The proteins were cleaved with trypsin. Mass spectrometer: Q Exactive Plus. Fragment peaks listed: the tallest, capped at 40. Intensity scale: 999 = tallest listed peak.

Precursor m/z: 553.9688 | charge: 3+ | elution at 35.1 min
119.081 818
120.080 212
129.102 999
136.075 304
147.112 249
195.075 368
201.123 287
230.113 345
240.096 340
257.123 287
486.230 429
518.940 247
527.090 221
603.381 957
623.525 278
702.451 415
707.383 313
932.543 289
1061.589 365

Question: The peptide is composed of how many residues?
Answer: The peptide has 14 residues.

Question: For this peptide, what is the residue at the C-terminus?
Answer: K, lysine.

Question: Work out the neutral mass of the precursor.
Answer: Take the m/z, subtract 1.00728, multiply what remains by 3, and you get 1658.885 Da.

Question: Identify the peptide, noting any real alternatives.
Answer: TQQQIETEVTNIKK
Match probability: 0.99

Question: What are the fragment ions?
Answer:
mz,ion
129.102,y1-H2O
147.112,y1
201.123,int VT
230.113,b2
257.123,int QQ
486.230,b4
603.381,y5
702.451,y6
707.383,y12-NH3(2+)
932.543,y8
1061.589,y9

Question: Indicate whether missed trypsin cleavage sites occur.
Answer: Yes, 1: after K13.

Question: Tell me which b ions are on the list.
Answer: b2 and b4.

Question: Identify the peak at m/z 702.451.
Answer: You are looking at y6 at m/z 702.451, which corresponds to the last 6 residues (VTNIKK), charge 1+.

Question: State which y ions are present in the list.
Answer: y1, y5, y6, y8 and y9.